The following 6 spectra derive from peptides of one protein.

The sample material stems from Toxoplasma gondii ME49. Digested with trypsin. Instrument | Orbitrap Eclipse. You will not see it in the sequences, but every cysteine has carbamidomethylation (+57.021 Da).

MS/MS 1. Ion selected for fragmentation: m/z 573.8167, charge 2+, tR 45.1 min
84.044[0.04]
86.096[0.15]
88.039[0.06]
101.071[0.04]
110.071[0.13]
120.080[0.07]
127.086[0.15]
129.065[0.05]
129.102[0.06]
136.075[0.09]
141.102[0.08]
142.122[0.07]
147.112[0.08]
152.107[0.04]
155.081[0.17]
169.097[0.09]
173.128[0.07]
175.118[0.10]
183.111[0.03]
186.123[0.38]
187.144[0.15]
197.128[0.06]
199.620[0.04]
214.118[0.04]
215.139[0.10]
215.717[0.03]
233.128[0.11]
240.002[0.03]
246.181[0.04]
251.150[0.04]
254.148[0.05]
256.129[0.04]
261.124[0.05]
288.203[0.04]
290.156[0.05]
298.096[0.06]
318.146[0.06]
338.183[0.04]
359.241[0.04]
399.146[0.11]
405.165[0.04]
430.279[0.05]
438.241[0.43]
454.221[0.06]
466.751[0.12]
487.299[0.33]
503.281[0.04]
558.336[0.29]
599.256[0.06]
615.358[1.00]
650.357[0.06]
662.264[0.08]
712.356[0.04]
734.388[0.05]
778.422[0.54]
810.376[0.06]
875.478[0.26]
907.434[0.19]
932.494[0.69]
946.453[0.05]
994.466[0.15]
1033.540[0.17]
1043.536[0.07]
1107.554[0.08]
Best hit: LTGPYGAGAALR
Estimated confidence: very strong, 99%
Marked peaks:
ion	m/z
y_7	615.36
y_10	932.49
y_8	778.42
y_9(2+)	438.24
y_5	487.30
y_6	558.34
y_9	875.48
internal GP	155.08
y_11	1033.54
imm(L/I)	86.10
internal GP-CO	127.09
a_2	187.14
y_10(2+)	466.75
internal PY-CO	233.13
y_1	175.12
b_2	215.14
imm(Y)	136.08
b_2-H2O	197.13
internal GPY	318.15
b_3-H2O	254.15
internal PY	261.12
y_4	430.28
internal GA	129.07
y_2	288.20
internal TGP	256.13
y_3	359.24
internal GA-CO	101.07
Apparently also in the isolation window: NVTCHLSPCFEQVK, charge 3, m/z 573.60; its peaks: y_1 147.11, b_2 214.12, y_2 246.18, y_4 503.28, y_6 810.38, y_7 907.43, y_8 994.47, y_9 1107.55

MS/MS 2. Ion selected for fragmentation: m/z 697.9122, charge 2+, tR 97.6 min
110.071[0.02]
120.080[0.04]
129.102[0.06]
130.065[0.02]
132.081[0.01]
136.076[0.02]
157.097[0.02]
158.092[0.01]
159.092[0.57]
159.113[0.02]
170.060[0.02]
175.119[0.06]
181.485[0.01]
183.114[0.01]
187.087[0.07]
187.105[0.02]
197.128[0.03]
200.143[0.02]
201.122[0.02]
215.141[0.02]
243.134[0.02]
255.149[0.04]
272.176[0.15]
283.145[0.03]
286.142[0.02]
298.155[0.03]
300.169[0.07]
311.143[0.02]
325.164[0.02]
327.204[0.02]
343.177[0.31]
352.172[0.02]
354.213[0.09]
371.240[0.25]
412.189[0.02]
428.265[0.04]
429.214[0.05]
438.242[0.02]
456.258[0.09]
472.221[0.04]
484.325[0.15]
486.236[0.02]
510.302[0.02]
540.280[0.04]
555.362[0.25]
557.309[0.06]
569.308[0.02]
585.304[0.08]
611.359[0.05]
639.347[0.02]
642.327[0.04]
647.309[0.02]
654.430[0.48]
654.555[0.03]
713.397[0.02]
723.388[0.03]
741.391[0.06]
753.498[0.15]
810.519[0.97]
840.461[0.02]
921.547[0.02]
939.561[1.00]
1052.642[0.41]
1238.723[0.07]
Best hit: GVWLEGVVALPVR
Estimated confidence: very strong, 99%
Marked peaks:
ion	m/z
y_9	939.56
y_8	810.52
imm(W)	159.09
y_6	654.43
y_10	1052.64
b_3	343.18
y_3	371.24
y_5	555.36
internal WL-CO	272.18
y_4	484.33
y_7	753.50
b_4	456.26
y_3-NH3	354.21
b_5	585.30
y_11	1238.72
internal WL	300.17
b_7	741.39
a_2	129.10
a_5	557.31
y_1	175.12
internal WLE	429.21
y_11-NH3(2+)	611.36
b_6	642.33
a_4	428.27
internal PV	197.13
b_7-H2O	723.39
b_2	157.10
b_3-H2O	325.16
y_9-H2O	921.55
b_8	840.46
internal WLEG	486.24
internal EGV	286.14
internal LE	243.13
internal LE-CO	215.14
a_7	713.40
internal GVVA	327.20
y_1-NH3	158.09

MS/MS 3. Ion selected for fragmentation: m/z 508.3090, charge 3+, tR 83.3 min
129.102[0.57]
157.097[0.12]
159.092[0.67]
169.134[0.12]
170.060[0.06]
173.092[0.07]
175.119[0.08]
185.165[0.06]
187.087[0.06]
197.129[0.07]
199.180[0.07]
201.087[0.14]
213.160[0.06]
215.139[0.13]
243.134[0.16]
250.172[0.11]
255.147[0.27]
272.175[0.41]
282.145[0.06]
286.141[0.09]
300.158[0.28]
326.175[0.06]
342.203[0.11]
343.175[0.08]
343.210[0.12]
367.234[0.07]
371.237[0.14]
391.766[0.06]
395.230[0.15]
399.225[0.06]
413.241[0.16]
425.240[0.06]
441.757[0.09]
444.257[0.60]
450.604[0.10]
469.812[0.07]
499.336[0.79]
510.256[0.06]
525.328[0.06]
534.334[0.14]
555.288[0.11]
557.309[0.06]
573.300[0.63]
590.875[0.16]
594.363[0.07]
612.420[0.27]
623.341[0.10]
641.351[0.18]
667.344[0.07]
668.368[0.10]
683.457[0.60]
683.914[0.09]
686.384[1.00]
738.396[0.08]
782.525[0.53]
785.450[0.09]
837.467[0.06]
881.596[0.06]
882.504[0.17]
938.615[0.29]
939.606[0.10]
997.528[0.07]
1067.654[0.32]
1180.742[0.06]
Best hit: GVWLEGVVALPVRK
Estimated confidence: very strong, 99%
Marked peaks:
ion	m/z
y_4	499.34
imm(W)	159.09
y_6	683.46
a_2	129.10
y_7	782.53
y_10	1067.65
y_9	938.62
internal LEG	300.16
y_5	612.42
internal LE	243.13
y_11(2+)	590.88
y_10(2+)	534.33
internal LE-CO	215.14
b_2	157.10
internal PV-CO	169.13
y_4(2+)	250.17
y_12(2+)	683.91
internal EGV	286.14
b_3	343.18
internal PV	197.13
y_9(2+)	469.81
internal LEG-H2O	282.15
y_8	881.60
y_10-H2O(2+)	525.33
y_7(2+)	391.77
internal LEGV	399.23
y_11	1180.74

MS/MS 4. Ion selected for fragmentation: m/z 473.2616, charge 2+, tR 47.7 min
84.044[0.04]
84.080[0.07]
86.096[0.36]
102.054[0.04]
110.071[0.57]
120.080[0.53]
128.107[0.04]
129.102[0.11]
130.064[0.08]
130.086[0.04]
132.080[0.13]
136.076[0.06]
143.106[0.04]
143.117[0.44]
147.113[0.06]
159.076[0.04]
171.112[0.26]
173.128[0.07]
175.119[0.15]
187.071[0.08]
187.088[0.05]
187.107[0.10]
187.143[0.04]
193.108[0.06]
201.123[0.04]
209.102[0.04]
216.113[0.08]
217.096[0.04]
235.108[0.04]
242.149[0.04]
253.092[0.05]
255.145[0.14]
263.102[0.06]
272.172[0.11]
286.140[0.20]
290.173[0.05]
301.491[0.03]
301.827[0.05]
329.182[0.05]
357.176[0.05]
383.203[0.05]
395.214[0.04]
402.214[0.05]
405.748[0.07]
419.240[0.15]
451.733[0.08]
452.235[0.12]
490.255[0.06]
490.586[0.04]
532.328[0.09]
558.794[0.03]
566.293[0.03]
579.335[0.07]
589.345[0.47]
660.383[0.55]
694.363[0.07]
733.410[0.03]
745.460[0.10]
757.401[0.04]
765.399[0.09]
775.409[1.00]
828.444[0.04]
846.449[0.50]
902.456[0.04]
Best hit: VADAGLFPR
Estimated confidence: very strong, 99%
Marked peaks:
ion	m/z
y_7	775.41
y_6	660.38
imm(F)	120.08
y_8	846.45
y_5	589.35
a_2	143.12
imm(L/I)	86.10
b_2	171.11
b_3	286.14
y_3	419.24
y_1	175.12
y_2-NH3	255.15
y_2	272.17
y_4	532.33
internal AD	187.07
b_4	357.18
a_4	329.18
y_3-NH3	402.21
internal AD-CO	159.08
internal AGL	242.15
y_8-H2O	828.44
y_7-H2O	757.40

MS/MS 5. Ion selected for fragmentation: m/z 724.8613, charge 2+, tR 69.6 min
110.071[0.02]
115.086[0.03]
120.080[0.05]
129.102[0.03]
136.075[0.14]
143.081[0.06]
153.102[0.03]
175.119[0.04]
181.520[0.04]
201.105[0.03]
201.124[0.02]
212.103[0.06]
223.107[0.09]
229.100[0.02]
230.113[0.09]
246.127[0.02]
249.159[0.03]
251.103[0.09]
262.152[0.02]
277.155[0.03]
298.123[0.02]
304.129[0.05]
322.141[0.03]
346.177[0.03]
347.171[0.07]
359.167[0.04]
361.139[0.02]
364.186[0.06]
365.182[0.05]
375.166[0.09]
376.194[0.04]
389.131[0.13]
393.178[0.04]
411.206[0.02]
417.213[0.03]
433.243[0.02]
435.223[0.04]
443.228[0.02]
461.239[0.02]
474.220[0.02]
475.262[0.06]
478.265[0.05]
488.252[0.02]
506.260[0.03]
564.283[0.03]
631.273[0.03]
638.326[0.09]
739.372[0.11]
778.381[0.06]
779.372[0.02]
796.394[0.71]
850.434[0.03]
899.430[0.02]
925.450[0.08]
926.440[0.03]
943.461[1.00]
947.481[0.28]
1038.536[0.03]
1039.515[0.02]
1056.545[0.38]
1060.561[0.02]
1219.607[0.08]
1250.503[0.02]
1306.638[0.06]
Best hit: AASYLFGTYVNSR
Estimated confidence: very strong, 99%
Marked peaks:
ion	m/z
y_8	943.46
y_7	796.39
y_9	1056.55
imm(Y)	136.08
y_6	739.37
b_4-H2O	375.17
y_5	638.33
internal SY-CO	223.11
b_3	230.11
internal SY	251.10
y_10	1219.61
y_8-H2O	925.45
b_2	143.08
y_4	475.26
y_11	1306.64
internal SYL	364.19
y_7-H2O	778.38
b_3-H2O	212.10
a_4	365.18
a_5	478.27
internal ASY-H2O	304.13
imm(F)	120.08
y_3-NH3	359.17
y_3	376.19
internal ASYL	435.22
y_1	175.12
b_4	393.18
y_8-NH3	926.44
internal YL	277.16
a_2	115.09
internal ASY	322.14
internal SYL-H2O	346.18
internal YL-CO	249.16
b_5	506.26
y_9-H2O	1038.54
y_9-NH3	1039.52
b_5-H2O	488.25
y_2	262.15
y_7-NH3	779.37

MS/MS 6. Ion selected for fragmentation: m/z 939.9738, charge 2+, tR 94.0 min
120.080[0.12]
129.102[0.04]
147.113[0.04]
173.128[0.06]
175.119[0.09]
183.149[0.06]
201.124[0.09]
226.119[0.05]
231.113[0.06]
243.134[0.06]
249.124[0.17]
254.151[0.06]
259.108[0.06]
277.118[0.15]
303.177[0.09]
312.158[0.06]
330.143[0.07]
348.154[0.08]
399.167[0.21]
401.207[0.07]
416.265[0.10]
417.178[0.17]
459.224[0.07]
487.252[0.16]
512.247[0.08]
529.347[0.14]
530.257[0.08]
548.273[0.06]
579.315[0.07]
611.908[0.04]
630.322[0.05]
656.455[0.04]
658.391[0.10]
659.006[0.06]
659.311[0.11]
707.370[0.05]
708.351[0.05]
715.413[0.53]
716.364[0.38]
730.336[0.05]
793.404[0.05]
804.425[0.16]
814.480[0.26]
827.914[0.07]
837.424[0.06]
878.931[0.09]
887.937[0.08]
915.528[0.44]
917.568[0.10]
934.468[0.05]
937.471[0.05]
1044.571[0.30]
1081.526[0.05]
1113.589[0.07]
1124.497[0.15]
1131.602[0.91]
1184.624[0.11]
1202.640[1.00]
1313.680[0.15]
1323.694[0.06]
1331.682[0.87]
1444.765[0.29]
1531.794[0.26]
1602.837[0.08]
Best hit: EFASLEASETVGELLQR
Estimated confidence: very strong, 99%
Marked peaks:
ion	m/z
y_11	1202.64
y_10	1131.60
y_12	1331.68
y_6	715.41
y_8	915.53
y_9	1044.57
y_13	1444.77
y_14	1531.79
y_7	814.48
a_2	249.12
b_4-H2O	417.18
b_2	277.12
y_12-H2O	1313.68
y_4	529.35
imm(F)	120.08
b_6-H2O	659.31
y_11-H2O	1184.62
y_3	416.27
y_5	658.39
internal SL	201.12
y_2	303.18
y_1	175.12
b_5-H2O	530.26
y_15	1602.84
b_3	348.15
y_10-H2O	1113.59
b_3-H2O	330.14
internal ASLE	401.21
internal SL-CO	173.13
internal LE	243.13
b_2-H2O	259.11
b_5	548.27
y_15-NH3(2+)	793.40
b_7-H2O	730.34

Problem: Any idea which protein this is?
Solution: Bacterial surface antigen (D15) domain-containing protein (TGME49_205570, A0A125YGM2).

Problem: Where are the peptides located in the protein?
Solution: EFASLEASETVGELLQR (58-74), AASYLFGTYVNSR (114-126), VADAGLFPR (349-357), LTGPYGAGAALR (461-472), GVWLEGVVALPVR (609-621), GVWLEGVVALPVRK (609-622).

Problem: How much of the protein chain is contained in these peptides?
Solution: 65 out of 644 residues (10%).